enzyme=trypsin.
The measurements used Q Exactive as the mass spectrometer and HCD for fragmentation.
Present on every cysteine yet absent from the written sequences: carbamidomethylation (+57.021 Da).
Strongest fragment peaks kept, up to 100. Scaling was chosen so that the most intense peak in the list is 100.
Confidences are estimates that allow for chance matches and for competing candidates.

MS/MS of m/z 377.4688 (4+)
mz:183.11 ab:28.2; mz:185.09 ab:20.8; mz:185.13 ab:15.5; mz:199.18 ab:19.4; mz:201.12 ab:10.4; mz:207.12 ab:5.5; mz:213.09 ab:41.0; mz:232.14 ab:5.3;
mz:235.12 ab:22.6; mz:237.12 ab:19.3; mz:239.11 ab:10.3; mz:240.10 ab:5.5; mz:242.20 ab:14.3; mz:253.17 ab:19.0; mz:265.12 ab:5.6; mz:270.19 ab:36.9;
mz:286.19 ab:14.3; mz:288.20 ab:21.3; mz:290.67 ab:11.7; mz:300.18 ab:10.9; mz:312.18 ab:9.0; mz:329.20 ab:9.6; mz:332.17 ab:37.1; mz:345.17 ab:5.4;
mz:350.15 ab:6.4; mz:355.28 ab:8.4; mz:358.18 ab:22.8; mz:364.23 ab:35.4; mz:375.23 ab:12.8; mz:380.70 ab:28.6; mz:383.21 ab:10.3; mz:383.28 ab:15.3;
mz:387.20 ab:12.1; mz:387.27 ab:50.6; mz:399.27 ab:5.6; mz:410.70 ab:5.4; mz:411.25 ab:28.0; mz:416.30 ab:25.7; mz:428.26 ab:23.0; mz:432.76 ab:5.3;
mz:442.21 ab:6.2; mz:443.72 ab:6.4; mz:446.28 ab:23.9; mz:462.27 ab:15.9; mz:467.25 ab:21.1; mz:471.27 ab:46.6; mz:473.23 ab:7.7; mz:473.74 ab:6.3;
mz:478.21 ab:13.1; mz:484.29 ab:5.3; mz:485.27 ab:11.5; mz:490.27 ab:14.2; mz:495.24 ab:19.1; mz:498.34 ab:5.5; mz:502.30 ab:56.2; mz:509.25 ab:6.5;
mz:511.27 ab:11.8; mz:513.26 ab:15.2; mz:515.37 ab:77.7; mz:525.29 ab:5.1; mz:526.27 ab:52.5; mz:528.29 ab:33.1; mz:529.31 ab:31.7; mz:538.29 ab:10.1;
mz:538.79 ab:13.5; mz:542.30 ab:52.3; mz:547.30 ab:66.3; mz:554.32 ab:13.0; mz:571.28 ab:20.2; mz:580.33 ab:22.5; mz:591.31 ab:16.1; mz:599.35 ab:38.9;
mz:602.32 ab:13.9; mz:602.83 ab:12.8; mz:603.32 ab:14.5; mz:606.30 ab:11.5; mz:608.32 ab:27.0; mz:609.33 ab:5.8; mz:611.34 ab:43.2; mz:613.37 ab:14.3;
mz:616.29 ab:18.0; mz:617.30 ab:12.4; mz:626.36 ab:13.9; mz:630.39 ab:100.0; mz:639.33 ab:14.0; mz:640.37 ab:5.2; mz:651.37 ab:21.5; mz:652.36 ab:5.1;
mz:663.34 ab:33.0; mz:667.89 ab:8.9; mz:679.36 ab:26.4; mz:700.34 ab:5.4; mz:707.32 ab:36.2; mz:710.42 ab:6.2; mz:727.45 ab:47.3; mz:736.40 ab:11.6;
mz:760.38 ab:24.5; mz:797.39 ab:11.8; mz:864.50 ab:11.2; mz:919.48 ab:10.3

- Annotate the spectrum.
  - y3, 416.30
- y4, 515.37
- y5, 630.39
- y6, 727.45
- y6^2, 364.23
- y7, 864.50
- y7^2, 432.76
- y9^2, 554.32
- y10^2, 611.34
- y11^2, 667.89
- b11^2, 602.83
- y2-17, 286.19
- y3-17, 399.27
- y4-17, 498.34
- y5-17, 613.37
- y6-17, 710.42
- y8-17^2, 502.30
- int. HPD, 350.15
- int. NSR, 358.18
- int. LNSR, 471.27
- int. DVLR, 484.29
- int. NSRH, 495.24

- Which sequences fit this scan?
  TALNSRHPDVLRK
Chance of being right: 99%